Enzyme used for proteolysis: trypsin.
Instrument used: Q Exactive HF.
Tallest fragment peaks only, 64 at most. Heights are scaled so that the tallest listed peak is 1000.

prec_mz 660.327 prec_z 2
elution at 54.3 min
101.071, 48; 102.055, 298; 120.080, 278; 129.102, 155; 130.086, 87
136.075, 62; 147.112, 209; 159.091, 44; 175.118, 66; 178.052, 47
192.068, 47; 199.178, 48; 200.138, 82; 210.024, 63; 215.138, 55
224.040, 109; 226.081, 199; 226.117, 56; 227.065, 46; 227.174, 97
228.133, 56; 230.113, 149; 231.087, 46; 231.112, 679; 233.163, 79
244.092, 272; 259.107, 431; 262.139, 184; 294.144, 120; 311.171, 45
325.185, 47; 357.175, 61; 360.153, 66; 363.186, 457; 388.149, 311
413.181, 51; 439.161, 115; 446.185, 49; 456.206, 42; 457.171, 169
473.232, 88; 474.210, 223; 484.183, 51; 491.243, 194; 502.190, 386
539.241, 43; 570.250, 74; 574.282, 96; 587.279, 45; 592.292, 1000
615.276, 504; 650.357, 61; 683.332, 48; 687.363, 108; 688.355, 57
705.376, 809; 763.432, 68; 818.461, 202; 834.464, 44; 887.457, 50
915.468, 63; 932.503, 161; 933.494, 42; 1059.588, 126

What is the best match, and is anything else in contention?
(-17.03)-QFENLLTQTDK
Conf.: secure

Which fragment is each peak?
147.112: y1, 262.139: y2, 363.186: y3, 491.243: y4, 592.292: y5, 705.376: y6, 818.461: y7, 932.503: y8, 259.107: b2, 388.149: b3, 502.190: b4, 615.276: b5, 129.102: y1-H2O, 130.086: y1-NH3, 473.232: y4-H2O, 574.282: y5-H2O, 687.363: y6-H2O, 688.355: y6-NH3, 915.468: y8-NH3, 484.183: b4-H2O, 231.112: a2, 360.153: a3, 587.279: a5, 199.178: int. LL-CO, 200.138: int. NL-CO, 215.138: int. LT, 226.081: int. EN-H2O, 227.174: int. LL, 228.133: int. NL, 230.113: int. TQ, 244.092: int. EN, 357.175: int. ENL, 446.185: int. TQTD, 101.071: immonium Q, 102.055: immonium E, 120.080: immonium F

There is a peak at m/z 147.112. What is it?
For m/z 147.112, the assignment is y1: the last residue (K), charge 1+.

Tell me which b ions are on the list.
b2, b3, b4 and b5.

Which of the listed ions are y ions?
y1, y2, y3, y4, y5, y6, y7 and y8.